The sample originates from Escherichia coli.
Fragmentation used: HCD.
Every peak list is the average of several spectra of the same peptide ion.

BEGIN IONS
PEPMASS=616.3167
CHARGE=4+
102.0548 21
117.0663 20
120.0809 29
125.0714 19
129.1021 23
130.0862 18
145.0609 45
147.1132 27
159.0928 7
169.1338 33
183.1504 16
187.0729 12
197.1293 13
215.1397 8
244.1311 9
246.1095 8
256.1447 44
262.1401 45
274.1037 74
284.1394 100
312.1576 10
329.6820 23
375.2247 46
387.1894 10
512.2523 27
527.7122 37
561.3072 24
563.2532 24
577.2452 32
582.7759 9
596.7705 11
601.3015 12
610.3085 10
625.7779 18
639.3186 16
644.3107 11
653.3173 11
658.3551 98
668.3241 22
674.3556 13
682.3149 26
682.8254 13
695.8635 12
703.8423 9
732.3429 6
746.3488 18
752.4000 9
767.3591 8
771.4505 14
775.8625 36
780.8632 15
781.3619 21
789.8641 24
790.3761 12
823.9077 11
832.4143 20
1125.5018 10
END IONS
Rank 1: SGELSVDNF(+47.98)GVPLAGSLIPWIDK
Assignment confidence: probable
Mods: trioxidation on F9; Residues whose order the peaks leave open: S1-G2, S5-I18
Assignments: 147.1132 [y1]; 262.1401 [y2]; 375.2247 [y3]; 561.3072 [y4]; 658.3551 [y5]; 329.6820 [y5^2]; 145.0609 [b2]; 274.1037 [b3]; 387.1894 [b4]; 129.1021 [y1-H2O]; 130.0862 [y1-NH3]; 244.1311 [y2-H2O]; 117.0663 [a2]; 246.1095 [a3]; 512.2523 [PWID internal]; 102.0548 [imm E]; 120.0809 [imm F]; 159.0928 [imm W]